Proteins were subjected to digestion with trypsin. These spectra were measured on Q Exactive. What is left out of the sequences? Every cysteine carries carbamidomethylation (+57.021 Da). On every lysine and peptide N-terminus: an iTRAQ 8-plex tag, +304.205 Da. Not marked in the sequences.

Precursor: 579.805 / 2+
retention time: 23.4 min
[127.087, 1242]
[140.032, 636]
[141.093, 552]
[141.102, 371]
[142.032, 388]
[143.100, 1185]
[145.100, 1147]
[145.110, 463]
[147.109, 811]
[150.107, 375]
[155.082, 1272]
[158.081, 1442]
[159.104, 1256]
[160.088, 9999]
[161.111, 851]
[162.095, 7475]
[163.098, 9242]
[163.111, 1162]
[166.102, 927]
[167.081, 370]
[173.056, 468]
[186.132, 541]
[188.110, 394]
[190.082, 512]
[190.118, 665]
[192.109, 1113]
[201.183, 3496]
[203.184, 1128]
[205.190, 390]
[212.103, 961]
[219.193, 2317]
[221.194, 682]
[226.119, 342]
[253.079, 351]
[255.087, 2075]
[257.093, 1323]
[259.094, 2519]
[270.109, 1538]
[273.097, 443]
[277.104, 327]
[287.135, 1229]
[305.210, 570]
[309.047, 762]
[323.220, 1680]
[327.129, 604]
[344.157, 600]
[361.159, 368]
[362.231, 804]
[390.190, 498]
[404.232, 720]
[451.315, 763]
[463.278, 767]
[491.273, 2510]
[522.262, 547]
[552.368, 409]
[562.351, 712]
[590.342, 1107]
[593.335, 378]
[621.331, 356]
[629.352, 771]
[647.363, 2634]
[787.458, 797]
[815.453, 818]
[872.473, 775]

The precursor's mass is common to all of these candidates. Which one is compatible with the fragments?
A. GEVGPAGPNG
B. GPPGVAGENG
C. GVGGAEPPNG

A, GEVGPAGPNG. The b and y ions that match come to 9 for A, 2 for B and 4 for C.

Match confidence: confident
Ions assigned: y(2)+ at 190.082, y(3)+ at 287.135, y(4)+ at 344.157, b(1)+ at 362.231, b(2)+ at 491.273, b(3)+ at 590.342, b(4)+ at 647.363, b(6)+ at 815.453, b(7)+ at 872.473, y(2)-NH3+ at 173.056, y(3)-NH3+ at 270.109, y(4)-NH3+ at 327.129, b(4)-H2O+ at 629.352, a(2)+ at 463.278, a(3)+ at 562.351, a(6)+ at 787.458, tag ion at 305.210